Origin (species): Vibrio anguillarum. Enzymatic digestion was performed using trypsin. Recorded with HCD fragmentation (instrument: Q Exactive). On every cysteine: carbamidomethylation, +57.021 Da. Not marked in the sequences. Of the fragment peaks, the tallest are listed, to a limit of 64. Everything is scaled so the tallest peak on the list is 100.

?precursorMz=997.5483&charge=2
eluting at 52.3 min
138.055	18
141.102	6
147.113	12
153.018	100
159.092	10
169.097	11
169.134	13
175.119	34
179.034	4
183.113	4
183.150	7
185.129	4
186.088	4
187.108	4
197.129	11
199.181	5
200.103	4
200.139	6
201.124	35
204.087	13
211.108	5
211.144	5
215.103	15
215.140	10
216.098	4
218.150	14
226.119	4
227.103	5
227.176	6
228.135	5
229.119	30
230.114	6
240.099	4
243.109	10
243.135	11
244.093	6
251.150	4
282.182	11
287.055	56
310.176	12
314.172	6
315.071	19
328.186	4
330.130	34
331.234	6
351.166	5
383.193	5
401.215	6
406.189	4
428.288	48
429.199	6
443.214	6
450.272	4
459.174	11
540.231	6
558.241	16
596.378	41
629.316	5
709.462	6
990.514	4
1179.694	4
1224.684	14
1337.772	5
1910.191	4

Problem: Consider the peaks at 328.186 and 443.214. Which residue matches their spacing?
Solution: The residue mass of aspartate (D) is 115.027, which matches the gap of 115.028.

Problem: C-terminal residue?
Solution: That is lysine (K).

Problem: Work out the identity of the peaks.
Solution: 147.113 y1, 200.139 y2-H2O, 201.124 a2, 211.108 b2-H2O, 218.150 y2, 229.119 b2, 282.182 internal LPA, 310.176 b3-H2O, 314.172 internal VVD, 328.186 b3, 330.130 internal VDD, 331.234 y3, 428.288 y4, 429.199 internal VVDD, 443.214 b4, 450.272 internal PAPLA, 540.231 b5-H2O, 558.241 b5, 596.378 y6, 709.462 y7, 1224.684 y12, 1337.772 y13

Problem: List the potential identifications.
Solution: EVVDDVLGTDIELPAPLAK (fairly confident)